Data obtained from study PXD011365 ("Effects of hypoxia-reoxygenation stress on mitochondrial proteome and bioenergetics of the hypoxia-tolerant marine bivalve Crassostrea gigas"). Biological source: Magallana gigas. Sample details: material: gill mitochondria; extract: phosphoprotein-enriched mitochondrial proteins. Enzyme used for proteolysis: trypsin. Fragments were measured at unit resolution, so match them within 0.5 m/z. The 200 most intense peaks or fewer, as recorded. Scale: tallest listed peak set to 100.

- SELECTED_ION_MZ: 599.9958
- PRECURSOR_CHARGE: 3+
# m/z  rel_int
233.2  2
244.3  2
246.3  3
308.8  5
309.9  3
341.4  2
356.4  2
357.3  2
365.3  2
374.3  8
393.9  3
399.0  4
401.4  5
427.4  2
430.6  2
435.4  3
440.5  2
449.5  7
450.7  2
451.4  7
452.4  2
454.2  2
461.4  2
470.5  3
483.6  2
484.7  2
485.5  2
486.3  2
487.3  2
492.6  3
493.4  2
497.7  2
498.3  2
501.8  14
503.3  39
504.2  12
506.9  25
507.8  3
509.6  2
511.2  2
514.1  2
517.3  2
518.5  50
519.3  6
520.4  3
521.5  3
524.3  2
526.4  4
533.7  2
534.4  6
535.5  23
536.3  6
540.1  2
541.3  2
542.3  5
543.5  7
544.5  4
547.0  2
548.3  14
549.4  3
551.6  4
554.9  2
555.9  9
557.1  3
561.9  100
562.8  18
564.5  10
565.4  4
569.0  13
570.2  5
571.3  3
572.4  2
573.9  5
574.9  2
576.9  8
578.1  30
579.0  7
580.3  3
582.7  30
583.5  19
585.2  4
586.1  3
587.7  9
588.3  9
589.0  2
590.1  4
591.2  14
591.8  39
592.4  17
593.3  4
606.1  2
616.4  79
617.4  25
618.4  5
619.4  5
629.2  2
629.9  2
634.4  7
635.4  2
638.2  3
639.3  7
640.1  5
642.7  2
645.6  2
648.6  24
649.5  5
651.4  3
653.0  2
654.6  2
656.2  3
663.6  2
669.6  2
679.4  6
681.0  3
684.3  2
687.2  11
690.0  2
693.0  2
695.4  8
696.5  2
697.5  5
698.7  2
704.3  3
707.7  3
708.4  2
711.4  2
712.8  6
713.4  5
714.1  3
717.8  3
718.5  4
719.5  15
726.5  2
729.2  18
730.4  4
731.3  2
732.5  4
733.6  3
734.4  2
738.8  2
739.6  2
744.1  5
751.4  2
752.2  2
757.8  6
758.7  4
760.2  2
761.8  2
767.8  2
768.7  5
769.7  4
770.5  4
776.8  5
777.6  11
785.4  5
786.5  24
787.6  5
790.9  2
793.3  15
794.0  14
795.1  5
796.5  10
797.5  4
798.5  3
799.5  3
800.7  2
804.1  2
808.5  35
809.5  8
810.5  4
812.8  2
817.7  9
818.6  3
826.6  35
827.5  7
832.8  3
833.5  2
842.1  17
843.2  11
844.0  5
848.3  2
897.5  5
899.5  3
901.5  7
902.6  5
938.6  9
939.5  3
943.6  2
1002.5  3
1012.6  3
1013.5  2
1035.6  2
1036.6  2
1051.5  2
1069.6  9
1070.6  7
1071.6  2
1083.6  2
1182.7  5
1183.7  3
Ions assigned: 246.3 = y2 +VK; 374.3 = y3 +Q; 503.3 = y4 +E; 616.4 = y5 +L; 786.5 = y7 +GI; 901.5 = y8 +D; 1002.5 = y9 +T; 501.8 = y9^2+; 796.5 = b7; 897.5 = b8 +T; 1012.6 = b9 +D; 506.9 = b9^2+; 1069.6 = b10 +G; 535.5 = b10^2+; 1182.7 = b11 +I; 591.8 = b11^2+; 648.6 = b12^2+ +L; 826.6 = b15^2+ +EQV; 582.7 = b11-18^2+; 817.7 = b15-18^2+; 504.2 = y4 13C; 617.4 = y5 13C; 787.6 = y7 13C; 797.5 = b7 13C; 902.6 = y8 13C; 1013.5 = b9 13C; 1070.6 = b10 13C; 1183.7 = b11 13C
Matches:
1) ILHFGEVTDGILEQVK (firm)
Modified residues: none | Monoisotopic mass: 1796.9672 Da | Share of listed intensity explained: 32% | Backbone bonds with an ion: 9 of 15 | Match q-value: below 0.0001 | Measured neutral mass: 1796.966 Da | Order not fixed by the main ion series: I1-V7